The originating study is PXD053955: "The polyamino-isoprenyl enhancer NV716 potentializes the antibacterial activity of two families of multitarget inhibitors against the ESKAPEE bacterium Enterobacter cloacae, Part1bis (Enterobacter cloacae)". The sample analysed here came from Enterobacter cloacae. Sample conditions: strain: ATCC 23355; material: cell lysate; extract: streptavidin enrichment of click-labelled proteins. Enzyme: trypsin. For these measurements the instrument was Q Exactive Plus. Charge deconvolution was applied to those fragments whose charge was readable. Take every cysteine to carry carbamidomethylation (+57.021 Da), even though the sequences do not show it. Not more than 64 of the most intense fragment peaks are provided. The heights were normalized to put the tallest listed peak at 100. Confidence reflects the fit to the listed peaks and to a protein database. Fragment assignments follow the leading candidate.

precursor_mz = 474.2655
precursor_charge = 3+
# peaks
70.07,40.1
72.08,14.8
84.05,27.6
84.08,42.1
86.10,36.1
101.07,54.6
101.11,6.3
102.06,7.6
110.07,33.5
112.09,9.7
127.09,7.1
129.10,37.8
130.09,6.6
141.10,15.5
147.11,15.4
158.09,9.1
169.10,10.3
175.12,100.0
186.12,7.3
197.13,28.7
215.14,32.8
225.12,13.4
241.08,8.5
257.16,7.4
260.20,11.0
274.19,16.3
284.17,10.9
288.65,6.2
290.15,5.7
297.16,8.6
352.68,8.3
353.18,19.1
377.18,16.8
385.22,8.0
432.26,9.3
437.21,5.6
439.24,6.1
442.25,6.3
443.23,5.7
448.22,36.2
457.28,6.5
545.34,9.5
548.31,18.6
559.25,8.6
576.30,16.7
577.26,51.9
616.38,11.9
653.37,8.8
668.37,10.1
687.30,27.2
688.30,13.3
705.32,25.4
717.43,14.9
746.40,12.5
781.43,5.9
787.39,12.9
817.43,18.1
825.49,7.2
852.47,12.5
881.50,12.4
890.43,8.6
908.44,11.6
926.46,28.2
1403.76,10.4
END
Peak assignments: y1 +R 175.12; y4 +VTG 432.26; y5 +I 545.34; y6 +A 616.38; y7 +T 717.43; b4 439.24; b5 +H 576.30; b5^2 288.65; b6^2 +Q 352.68; y1-17 158.09; b7-18 787.39; a5 548.31; immonium P 70.07; immonium V 72.08; immonium Q-17 84.05; immonium L/I 86.10; immonium Q 101.07; immonium H 110.07; immonium R-17 112.09
Matches:
1. NRPAHQTAIVTGR | very strong
Modified residues: none | Chemical formula: C59H101N23O18 | Theoretical neutral mass: 1419.7695 Da | Precursor mass error: +3.6 ppm | Explained intensity: 39% | Protein: Corrinoid adenosyltransferase (cobO, A0A7H8UGX2) | Protein positions: 149-161 | Neutral mass: 1419.775 Da | Residues whose order the peaks leave open: N1-A4, V10-G12